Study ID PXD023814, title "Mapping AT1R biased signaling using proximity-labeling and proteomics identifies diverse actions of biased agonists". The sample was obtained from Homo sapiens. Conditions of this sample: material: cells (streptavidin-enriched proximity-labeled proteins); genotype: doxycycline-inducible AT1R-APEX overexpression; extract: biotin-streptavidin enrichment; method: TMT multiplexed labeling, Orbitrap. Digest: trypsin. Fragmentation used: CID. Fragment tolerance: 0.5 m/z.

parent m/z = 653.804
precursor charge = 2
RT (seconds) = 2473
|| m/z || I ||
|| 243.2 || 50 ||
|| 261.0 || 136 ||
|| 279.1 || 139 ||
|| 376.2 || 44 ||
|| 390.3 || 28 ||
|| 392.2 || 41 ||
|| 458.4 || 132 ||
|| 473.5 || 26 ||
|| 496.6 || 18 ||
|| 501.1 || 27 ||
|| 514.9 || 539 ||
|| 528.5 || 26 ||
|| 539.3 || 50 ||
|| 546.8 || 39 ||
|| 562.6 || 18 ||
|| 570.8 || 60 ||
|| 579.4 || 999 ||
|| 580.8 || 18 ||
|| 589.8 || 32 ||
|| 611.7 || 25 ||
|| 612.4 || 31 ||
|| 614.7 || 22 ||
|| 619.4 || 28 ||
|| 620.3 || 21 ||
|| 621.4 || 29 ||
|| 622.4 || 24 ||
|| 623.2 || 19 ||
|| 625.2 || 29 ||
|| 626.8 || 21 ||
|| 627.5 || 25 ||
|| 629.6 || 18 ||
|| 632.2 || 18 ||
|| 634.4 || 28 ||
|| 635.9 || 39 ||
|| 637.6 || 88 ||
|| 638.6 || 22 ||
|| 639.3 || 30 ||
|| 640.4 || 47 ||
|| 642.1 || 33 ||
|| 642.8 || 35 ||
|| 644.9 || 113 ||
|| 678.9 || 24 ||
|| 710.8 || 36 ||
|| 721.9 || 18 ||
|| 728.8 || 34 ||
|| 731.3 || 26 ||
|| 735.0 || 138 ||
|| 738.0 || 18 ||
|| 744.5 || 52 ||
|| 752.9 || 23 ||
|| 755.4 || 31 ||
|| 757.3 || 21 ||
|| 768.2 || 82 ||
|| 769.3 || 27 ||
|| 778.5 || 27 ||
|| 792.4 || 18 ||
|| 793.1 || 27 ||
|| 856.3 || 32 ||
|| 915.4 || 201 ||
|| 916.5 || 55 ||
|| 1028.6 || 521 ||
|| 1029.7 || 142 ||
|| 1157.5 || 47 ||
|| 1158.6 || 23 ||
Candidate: [TMT6plex]-YSC[Carbamidomethyl]QFIEM (very strong)
Molecular formula: C55[13C]4H88N11[15N]O17S2
Intensity explained: 35%
Cleavages seen: 5 of 7
Protein's organism: Homo sapiens
Residues whose order the peaks leave open: Y1-C3
Fragment annotation: 1028.6 (b6), 915.4 (b5), 1029.7 (b6 iso1), 279.1 (y2), 261.0 (y2-H2O), 644.9 (prec-H2O++), 768.2 (b4), 916.5 (b5 iso1), 539.3 (y4), 640.4 (b3), 1157.5 (b7), 392.2 (y3), 612.4 (a3), 769.3 (b4 iso1), 1158.6 (b7 iso1)